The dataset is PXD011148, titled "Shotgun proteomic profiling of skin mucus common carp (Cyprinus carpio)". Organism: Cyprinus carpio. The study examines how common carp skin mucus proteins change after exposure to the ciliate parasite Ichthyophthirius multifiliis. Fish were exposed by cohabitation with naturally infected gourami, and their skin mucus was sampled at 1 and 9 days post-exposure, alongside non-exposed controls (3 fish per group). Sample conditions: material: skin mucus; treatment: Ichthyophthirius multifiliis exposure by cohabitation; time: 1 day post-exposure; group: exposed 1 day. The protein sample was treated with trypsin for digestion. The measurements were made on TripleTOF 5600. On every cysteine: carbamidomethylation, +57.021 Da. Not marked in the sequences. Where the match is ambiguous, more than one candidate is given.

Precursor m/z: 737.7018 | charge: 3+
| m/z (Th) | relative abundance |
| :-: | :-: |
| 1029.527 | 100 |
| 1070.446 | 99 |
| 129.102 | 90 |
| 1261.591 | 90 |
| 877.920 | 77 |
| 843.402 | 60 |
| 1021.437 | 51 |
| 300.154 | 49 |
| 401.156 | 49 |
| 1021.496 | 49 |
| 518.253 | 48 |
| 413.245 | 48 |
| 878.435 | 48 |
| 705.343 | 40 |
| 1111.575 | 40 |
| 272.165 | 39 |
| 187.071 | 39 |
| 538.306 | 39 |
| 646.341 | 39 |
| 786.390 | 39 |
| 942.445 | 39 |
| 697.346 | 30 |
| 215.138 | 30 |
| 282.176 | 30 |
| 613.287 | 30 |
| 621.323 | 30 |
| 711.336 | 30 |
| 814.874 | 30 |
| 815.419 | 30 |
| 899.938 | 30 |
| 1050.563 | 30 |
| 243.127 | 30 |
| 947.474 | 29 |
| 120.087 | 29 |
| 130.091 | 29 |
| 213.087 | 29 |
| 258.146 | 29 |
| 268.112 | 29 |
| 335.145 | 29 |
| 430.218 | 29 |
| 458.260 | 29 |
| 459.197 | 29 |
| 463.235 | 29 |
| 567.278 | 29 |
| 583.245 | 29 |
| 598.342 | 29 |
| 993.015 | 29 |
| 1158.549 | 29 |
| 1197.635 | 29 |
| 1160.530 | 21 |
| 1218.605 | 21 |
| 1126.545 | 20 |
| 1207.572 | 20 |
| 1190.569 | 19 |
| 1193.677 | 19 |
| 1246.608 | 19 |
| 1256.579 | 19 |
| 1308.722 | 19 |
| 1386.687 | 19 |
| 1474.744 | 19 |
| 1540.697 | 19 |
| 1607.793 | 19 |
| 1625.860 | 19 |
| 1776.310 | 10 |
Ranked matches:
  GEILIGGPNVTMGYYKNEQK - strong, 90%
Modifications: none
Elemental formula: C98H155N25O31S
Calculated mass: 2210.1042 Da
Share of listed intensity explained: 28%
Annotated peaks: 518.253 is y4 | 646.341 is y5 | 1160.530 is y9 | 1261.591 is y10 | 786.390 is y13^2+ | 843.402 is y15^2+ | 899.938 is y16^2+ | 187.071 is b2 | 300.154 is b3 | 413.245 is b4 | 129.102 is y1-H2O | 258.146 is y2-NH3 | 947.474 is y17-H2O^2+ | 272.165 is a3